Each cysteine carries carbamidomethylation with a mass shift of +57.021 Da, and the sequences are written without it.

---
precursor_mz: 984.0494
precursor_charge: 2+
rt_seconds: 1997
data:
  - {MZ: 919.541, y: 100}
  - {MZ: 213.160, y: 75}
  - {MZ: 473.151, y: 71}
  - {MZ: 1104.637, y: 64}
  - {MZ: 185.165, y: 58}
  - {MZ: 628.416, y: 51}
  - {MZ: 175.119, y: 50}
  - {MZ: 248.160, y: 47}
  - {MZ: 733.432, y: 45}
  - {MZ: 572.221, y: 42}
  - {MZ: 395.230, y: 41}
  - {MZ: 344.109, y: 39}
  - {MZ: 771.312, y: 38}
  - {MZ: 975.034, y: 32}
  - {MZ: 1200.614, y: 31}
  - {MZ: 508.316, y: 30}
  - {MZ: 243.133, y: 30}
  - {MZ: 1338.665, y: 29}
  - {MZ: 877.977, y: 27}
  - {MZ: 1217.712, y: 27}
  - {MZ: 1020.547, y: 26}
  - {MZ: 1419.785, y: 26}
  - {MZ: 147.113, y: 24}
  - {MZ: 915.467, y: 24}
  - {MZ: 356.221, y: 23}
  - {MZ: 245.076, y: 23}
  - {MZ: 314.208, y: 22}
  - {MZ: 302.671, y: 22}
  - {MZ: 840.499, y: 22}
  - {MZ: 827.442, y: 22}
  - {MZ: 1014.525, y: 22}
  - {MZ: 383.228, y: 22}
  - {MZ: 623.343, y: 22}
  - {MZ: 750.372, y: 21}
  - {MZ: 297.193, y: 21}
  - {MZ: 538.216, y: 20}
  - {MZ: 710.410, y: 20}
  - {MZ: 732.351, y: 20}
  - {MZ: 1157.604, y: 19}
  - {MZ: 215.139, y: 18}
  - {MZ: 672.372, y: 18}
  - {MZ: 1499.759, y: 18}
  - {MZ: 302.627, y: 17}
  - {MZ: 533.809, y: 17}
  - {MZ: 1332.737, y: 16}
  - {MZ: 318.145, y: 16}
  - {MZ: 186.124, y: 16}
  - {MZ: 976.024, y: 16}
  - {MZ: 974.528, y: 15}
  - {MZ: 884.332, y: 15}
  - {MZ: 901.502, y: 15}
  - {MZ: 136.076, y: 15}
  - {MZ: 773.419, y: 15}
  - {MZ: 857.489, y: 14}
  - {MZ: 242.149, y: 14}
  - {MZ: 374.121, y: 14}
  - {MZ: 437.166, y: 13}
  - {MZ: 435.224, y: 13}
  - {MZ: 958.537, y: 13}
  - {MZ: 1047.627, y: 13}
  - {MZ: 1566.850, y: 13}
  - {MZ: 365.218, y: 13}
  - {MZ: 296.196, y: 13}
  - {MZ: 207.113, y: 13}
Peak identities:
147.113  y1 +K
248.160  y2 +T
395.230  y3 +F
508.316  y4 +I
623.343  y5 +D
919.541  y8 +PAK
1047.627  y9 +K
1104.637  y10 +G
1217.712  y11 +I
1332.737  y12 +D
1419.785  y13 +S
710.410  y13(2+)
1566.850  y14 +F
827.442  y15(2+) +S
877.977  y16(2+) +T
213.160  b2 +VL
314.208  b3 +T
750.372  b7
733.432  y6-H2O
901.502  y8-H2O
296.196  b3-H2O
383.228  b4-H2O
732.351  b7-H2O
185.165  a2
975.034  precursor-H2O(2+)
186.124  int. GK
215.139  int. LT
297.193  int. KPA
437.166  int. SFSD
672.372  int. PAKDIF
Suggested sequence: VLTSFSDIGKPAKDIFTK
Confidence in the match: high, 99%
Chemical formula: C91H147N21O27
Matched intensity: 52%
Bonds covered: 14 of 17
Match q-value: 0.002
From protein: adenylate cyclase (EmuJ_001004700, A0A068YG79)
Location: 1167-1184
Observed mass: 1966.084 Da
Termini: one end was not made by the enzyme
Order not shown by the fragments: V1-L2, P11-K13

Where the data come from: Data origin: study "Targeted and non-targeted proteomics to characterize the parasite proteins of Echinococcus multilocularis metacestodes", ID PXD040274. The analysed material came from Echinococcus multilocularis. Sample conditions: material: metacestode vesicle tissue; method: nanoLC C18, Q Exactive, data-dependent label-free. The digestion used trypsin. Dissociation method: HCD.